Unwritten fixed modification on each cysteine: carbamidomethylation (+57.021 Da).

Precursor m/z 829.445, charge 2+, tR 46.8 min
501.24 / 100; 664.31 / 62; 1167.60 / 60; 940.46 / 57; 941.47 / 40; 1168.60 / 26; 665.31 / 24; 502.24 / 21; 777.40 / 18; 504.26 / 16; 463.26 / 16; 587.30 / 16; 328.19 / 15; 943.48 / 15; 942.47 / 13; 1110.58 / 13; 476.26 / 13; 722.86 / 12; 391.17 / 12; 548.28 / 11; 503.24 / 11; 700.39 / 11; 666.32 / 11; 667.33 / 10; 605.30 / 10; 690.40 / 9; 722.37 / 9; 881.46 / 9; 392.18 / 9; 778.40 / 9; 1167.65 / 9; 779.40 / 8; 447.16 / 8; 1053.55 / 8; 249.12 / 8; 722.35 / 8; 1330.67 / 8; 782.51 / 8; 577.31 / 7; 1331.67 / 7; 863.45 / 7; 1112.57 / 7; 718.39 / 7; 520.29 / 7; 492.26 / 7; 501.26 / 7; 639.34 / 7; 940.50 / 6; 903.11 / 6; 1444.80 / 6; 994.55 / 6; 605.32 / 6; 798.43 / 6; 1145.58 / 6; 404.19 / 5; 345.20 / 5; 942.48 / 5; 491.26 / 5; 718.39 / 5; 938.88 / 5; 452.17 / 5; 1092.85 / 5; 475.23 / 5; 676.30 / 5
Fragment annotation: y4 = 404.19, y5 +P = 501.24, y6 +Y = 664.31, y7 +L = 777.40, y8 +Y = 940.46, y9 +I = 1053.55, y10 +G = 1110.58, y11 +G = 1167.60, y12 +Y = 1330.67, y13 2+ +L = 722.86, b3 +TIL = 328.19, b4 +Y = 491.26, b5 +G = 548.28, b6 +G = 605.30, b7 +I = 718.39, b8 +Y = 881.46, b9 +L = 994.55, b6-H2O = 587.30, b7-H2O = 700.39, b8-H2O = 863.45, a4 = 463.26, a5 = 520.29, a6 = 577.31, a7 = 690.40, y6 M+1 = 665.31, y7 M+1 = 778.40, y12 M+1 = 1331.67
First choice: TILYGGIYLYPADAK, 0.99
PTMs: none
Formula: C80H120N16O22
Calculated monoisotopic mass: 1656.8763 Da
Neutral mass: 1656.875 Da
Order not shown by the fragments: T1-I2, A12-K15

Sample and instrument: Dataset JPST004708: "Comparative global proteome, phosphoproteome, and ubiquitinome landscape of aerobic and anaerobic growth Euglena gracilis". Species: Euglena gracilis. Sample details: strain: NIES-48; material: cells; treatment: anaerobic (sealed, dark, no shaking, 2 days); medium: nitrogen-free modified Cramer-Myers medium pH 3.5; extract: K-epsilon-GG ubiquitin remnant peptide enrichment; method: timsTOF HT, 60 min gradient, DDA. The peptides result from digestion with trypsin. MS2 resolution: low (0.5 m/z tolerance).